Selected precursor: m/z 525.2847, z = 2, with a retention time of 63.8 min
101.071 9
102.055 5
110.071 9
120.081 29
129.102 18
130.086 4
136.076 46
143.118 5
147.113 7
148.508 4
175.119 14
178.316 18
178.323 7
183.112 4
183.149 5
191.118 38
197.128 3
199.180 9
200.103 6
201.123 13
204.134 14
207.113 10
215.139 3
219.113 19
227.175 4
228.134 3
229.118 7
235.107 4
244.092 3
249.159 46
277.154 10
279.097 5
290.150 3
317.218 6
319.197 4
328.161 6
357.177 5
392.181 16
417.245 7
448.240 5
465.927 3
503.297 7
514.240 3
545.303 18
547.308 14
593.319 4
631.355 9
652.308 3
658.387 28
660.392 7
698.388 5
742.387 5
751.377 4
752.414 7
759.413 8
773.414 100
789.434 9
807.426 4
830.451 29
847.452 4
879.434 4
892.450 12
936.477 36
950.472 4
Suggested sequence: LYDIQLER, 98%
Molecular formula: C47H76N12O15; Precursor mass error: -0.4 ppm; Bonds covered: 6 of 7; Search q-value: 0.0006; Observed mass: 1048.555 Da; Stretches of unproven order: L6-E7
Annotated peaks: 773.414 y6; 249.159 a2; 136.076 imm. Y; 936.477 y7; 658.387 y5; 545.303 y4; 392.181 b3; 175.119 y1; 201.123 int DI-CO; 277.154 b2; 101.071 imm. Q; 417.245 y3; 229.118 int DI; 279.097 int YD; 102.055 imm. E; 357.177 int DIQ
Looks chimeric with: VAQVDGFWK (2+, m/z 525.27): 147.113 y1; 652.308 y5; 751.377 y6; 879.434 y7; 950.472 y8

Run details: Recorded for this sample: organism: Homo sapiens; method: Orbitrap Fusion Lumos, trypsin digest, EThcD. Protease for the digest: trypsin. Fragment ions were generated by HCD.